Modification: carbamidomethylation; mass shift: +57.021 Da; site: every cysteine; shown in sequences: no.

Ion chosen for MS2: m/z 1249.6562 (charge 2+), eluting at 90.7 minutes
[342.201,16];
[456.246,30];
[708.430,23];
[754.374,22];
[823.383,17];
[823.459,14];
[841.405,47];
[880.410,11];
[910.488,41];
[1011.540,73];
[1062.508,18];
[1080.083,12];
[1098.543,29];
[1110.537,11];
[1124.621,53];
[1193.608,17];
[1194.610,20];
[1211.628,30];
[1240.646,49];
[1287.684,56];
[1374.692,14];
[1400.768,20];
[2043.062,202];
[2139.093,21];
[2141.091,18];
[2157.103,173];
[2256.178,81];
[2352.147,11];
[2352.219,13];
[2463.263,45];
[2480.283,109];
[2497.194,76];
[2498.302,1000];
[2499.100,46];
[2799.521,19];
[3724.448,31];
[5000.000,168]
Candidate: EIVNPSNSGSLLYLTSDSTFLIK
Probability: 50%
Alternatives: EIVNPSNSGSLLYLTSDSTFIIK, probability 50%
Interpreted peaks, assuming the first: b3 342.201, b4 456.246, y6 708.430, b7 754.374, y7 823.459, b8 841.405, b9-H2O 880.410, y8 910.488, y9 1011.540, b11 1098.543, y10 1124.621, b12-H2O 1193.608, b12-NH3 1194.610, b12 1211.628, parent-H2O 2+ 1240.646, y11 1287.684, b13 1374.692, y12 1400.768, y19 2043.062, y20-H2O 2139.093, y20 2157.103, y21 2256.178, b22 2352.219, parent 2498.302

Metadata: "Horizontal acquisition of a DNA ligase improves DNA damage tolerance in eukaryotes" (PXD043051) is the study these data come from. This sample is of Adineta vaga origin. Digestion was done with trypsin. Data were collected on timsTOF Pro.